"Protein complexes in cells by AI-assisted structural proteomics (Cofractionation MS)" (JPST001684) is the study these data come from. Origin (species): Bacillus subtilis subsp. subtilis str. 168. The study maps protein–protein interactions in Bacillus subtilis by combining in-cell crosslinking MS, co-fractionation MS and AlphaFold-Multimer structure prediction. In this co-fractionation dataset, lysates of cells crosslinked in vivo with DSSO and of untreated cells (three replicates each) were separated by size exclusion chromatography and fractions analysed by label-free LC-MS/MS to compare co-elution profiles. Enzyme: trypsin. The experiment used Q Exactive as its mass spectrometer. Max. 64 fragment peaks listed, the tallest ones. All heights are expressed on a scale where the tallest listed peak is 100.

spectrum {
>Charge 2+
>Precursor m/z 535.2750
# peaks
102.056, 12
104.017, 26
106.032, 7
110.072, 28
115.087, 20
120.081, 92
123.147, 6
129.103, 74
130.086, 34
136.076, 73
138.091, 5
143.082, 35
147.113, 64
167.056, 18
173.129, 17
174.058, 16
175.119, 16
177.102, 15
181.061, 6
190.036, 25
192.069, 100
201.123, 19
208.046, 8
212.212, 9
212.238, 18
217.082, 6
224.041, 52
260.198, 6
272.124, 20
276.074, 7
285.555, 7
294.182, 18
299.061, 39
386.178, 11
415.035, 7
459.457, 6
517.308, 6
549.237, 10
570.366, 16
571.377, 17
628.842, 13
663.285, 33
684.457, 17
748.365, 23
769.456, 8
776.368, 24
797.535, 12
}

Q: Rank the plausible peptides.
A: RNDYNLFK - 99%

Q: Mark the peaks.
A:
imm(F) 120.081
y1-H2O 129.103
y1-NH3 130.086
imm(Y) 136.076
y1 147.113
y2 294.182
b3 386.178
b4 549.237
b5 663.285
b6 776.368

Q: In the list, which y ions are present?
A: y1 and y2.

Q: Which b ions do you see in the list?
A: b3, b4, b5 and b6.

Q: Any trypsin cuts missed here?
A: The enzyme failed to cut after R1, giving a count of 1.

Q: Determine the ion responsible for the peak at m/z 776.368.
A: m/z 776.368: b6, the first 6 residues (RNDYNL), charge 1+.